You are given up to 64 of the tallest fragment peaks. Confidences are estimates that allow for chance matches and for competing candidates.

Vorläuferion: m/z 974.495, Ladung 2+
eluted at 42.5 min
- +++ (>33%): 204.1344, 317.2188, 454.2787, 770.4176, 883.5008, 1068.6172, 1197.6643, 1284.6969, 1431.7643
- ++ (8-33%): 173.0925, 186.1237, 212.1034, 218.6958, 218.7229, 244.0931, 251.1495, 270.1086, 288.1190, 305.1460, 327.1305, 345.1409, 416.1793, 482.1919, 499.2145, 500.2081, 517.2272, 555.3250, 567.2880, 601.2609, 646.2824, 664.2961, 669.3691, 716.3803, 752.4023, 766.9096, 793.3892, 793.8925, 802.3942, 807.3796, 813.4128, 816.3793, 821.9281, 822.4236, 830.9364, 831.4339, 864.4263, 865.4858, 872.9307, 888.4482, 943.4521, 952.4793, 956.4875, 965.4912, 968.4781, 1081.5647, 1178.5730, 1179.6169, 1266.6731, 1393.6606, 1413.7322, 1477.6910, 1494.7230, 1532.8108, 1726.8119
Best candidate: ATDQTFSEK[+57.0215]LTNTHLGK
Est. probability: 0.90
Cleavages seen: 14 of 16; Observed mass: 1946.975 Da
Peak labels:
m/z 173.09: b2
m/z 186.12: y2-H2O
m/z 204.13: y2
m/z 244.09: DQ internal
m/z 251.15: HL internal
m/z 270.11: b3-H2O
m/z 288.12: b3
m/z 317.22: y3
m/z 327.13: TDQ-H2O internal
m/z 345.14: TDQ internal
m/z 416.18: b4
m/z 454.28: y4
m/z 499.21: b5-H2O
m/z 517.23: b5
m/z 555.33: y5
m/z 646.28: b6-H2O
m/z 664.30: b6
m/z 669.37: y6
m/z 716.38: y12++
m/z 752.40: y7-H2O
m/z 766.91: y13++
m/z 770.42: y7
m/z 807.38: b14-H2O++
m/z 821.93: y14-H2O++
m/z 822.42: y14-NH3++
m/z 830.94: y14++
m/z 831.43: y14++ M+1
m/z 865.49: y8-H2O
m/z 872.93: b15++
m/z 883.50: y8
m/z 888.45: y15++
m/z 965.49: precursor-H2O++
m/z 1068.62: y9
m/z 1178.57: b10
m/z 1197.66: y10
m/z 1266.67: y11-H2O
m/z 1284.70: y11
m/z 1393.66: b12
m/z 1431.76: y12
m/z 1477.69: b13-NH3
m/z 1494.72: b13
m/z 1532.81: y13

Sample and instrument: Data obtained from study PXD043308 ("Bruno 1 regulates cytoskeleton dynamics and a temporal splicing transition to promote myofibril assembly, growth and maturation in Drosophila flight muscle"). Taxonomy: Drosophila melanogaster. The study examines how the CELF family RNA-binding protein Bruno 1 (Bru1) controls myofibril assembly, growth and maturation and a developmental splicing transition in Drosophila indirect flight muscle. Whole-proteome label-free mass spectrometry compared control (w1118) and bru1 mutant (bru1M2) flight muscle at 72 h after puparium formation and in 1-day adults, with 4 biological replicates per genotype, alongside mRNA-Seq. Sample conditions: material: flight muscle. Proteins were cut into peptides with trypsin. Which instrument and fragmentation? Q Exactive HF and HCD.